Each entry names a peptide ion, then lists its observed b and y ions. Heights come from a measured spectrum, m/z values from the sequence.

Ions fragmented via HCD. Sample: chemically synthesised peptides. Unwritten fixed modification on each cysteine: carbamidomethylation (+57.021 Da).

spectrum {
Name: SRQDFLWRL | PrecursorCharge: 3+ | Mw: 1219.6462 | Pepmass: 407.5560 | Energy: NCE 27
mz        rel_int   Ion
-----------------------------
132.10    2         y1
244.12    5         b4++
244.14    3         b2
288.20    6         y2
294.19    2         y4++
317.65    1         b5++
372.20    5         b3
474.28    100       y3
487.23    74        b4
587.37    41        y4
634.29    48        b5
734.43    3         y5
747.38    3         b6
}

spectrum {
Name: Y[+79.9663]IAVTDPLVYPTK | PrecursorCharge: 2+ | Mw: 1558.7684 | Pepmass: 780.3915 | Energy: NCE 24
mz        rel_int   Ion
-----------------------------
147.11    2         y1
345.21    31        y3
357.12    47        b2
428.16    66        b3
508.28    47        y4
527.23    24        b4
602.33    2         y11++
607.34    5         y5
628.27    7         b5
743.30    7         b6
817.48    35        y7
932.51    25        y8
953.44    4         b8
1033.56   100       y9
1052.51   16        b9
1132.62   41        y10
1203.66   57        y11
1215.57   9         b10
}

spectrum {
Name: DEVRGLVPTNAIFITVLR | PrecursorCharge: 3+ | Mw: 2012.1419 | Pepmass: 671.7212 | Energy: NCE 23
mz        rel_int   Ion
-----------------------------
175.12    3         y1
245.08    1         b2
288.20    5         y2
374.74    8         y6++
385.21    2         b7++
387.27    7         y3
431.28    7         y7++
433.74    4         b8++
484.26    2         b9++
488.32    22        y4
523.82    1         y9++
541.29    12        b10++
576.80    100       b11++
601.40    29        y5
622.87    32        y11++
633.35    36        b12++
670.35    5         b6
706.88    17        b13++
748.47    82        y6
763.42    6         b14++
769.42    44        b7
813.95    4         b15++
861.56    18        y7
932.59    5         y8
967.52    4         b9
1046.64   3         y9
1081.56   2         b10
1152.60   13        b11
1244.74   1         y11
1265.68   3         b12
}